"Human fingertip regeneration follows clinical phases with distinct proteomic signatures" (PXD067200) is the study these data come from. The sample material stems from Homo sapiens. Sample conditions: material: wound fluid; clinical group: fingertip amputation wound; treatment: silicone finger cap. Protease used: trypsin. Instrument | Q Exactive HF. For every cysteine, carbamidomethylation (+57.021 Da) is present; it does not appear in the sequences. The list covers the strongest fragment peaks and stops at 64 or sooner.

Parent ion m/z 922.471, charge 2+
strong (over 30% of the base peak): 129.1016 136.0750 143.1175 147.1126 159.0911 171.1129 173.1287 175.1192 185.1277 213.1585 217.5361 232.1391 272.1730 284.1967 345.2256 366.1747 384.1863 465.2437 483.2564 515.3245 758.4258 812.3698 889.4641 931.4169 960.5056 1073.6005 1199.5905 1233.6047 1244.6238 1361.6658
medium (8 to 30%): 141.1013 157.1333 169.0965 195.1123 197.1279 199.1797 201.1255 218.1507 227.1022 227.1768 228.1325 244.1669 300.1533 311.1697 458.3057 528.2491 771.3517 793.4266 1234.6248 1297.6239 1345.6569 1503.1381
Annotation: y(1)+ = 175.1192, y(2)+ = 232.1391, y(3)+ = 345.2256, y(4)+ = 458.3057, y(5)+ = 515.3245, y(7)+ = 758.4258, y(8)+ = 889.4641, y(9)+ = 960.5056, y(10)+ = 1073.6005, y(11)+ = 1233.6047, y(12)+ = 1361.6658, b(4)+ = 384.1863, b(5)+ = 483.2564, b(7)+ = 771.3517, b(2)-H2O+ = 195.1123, b(4)-H2O+ = 366.1747, b(5)-H2O+ = 465.2437, a(2)+ = 185.1277, internal GL-CO = 143.1175, internal GL = 171.1129, internal VQ = 228.1325, internal GLL = 284.1967, imm W = 159.0911
Candidate peptides:
1. [+42.0106]-LGNGVQCLAMGWGLLGR | unlikely
Neutral mass: 1842.927 Da